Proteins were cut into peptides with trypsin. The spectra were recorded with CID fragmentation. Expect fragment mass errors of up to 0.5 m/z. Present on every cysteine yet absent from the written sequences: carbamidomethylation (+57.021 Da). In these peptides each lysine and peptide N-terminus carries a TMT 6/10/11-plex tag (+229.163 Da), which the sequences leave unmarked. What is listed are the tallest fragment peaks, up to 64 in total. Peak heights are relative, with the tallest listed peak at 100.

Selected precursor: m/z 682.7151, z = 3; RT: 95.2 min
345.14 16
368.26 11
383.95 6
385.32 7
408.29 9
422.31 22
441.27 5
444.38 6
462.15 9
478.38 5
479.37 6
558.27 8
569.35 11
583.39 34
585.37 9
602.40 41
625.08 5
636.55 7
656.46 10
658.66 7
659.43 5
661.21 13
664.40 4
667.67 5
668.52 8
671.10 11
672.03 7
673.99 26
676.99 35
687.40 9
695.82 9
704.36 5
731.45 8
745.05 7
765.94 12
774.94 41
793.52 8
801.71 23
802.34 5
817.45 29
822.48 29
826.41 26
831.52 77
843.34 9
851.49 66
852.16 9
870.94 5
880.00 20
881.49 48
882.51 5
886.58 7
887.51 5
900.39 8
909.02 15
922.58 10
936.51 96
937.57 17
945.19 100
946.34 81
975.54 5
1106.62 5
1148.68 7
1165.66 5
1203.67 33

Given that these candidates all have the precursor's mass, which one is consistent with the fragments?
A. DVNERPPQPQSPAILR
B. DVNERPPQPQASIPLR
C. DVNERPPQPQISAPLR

B: DVNERPPQPQASIPLR.

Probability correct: 99%
Matched peaks: b1+ at 345.14, y3-NH3+ at 368.26, y3+ at 385.32, b5++ at 422.31, y8++ at 441.27, b2+ at 444.38, b3+ at 558.27, b8++ at 583.39, y5+ at 585.37, y11++ at 602.40, y6+ at 656.46, parent-H2O+++ at 676.99, b4+ at 687.40, b10++ at 695.82, b11++ at 731.45, y13++ at 745.05, b12-H2O++ at 765.94, b12++ at 774.94, b13-H2O++ at 822.48, b5-NH3+ at 826.41, b13++ at 831.52, b5+ at 843.34, y15++ at 851.49, b14-H2O++ at 870.94, b14++ at 880.00, y8+ at 881.49, y8+ M+1 at 882.51, b6-H2O+ at 922.58, b15++ at 936.51, y10+ at 1106.62, b8+ at 1165.66, y11+ at 1203.67